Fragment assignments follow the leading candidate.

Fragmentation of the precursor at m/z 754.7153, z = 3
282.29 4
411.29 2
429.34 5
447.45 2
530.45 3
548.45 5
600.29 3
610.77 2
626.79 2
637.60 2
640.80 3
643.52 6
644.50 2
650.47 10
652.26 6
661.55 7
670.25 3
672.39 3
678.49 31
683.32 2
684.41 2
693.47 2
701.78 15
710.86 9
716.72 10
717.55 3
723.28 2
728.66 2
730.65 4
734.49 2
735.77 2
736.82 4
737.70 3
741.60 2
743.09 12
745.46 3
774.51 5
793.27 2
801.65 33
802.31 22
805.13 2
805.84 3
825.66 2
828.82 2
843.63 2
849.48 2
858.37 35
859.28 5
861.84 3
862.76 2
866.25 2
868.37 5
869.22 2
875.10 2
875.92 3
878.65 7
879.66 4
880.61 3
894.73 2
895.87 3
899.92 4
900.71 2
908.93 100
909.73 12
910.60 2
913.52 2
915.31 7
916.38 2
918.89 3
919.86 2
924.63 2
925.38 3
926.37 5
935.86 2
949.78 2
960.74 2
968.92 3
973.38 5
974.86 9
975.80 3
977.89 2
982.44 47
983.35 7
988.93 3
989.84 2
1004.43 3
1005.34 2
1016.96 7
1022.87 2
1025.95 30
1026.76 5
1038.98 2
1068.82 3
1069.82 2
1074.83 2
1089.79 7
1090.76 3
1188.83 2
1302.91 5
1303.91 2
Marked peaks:
m/z 282.29: b3-H2O
m/z 530.45: b5-H2O
m/z 548.45: b5
m/z 652.26: y11++
m/z 661.55: b6
m/z 678.49: y18-H2O+++
m/z 701.78: y12++
m/z 710.86: y19-H2O+++
m/z 716.72: y19+++
m/z 774.51: y6
m/z 801.65: y14++
m/z 858.37: y15++
m/z 908.93: y16++
m/z 974.86: y8
m/z 975.80: y8 13C
m/z 982.44: y17++
m/z 1025.95: y18++
m/z 1089.79: y9
m/z 1090.76: y9 13C
m/z 1302.91: y11
m/z 1303.91: y11 13C
Possible peptides:
  DPSFTISLVNVDSLHDEFVK 99%
Chemical formula: C102H156N24O34; Calculated mass: 2261.1216 Da; Precursor error: +1.1 ppm; Matched intensity: 58%; Backbone bonds with an ion: 11 of 19; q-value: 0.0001

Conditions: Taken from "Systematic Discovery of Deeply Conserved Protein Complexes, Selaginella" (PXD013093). The origin of the sample is Selaginella moellendorffii. The digest was prepared with trypsin. Instrument of acquisition: Orbitrap Fusion Lumos. Fragments were measured at unit resolution, so match them within 0.5 m/z.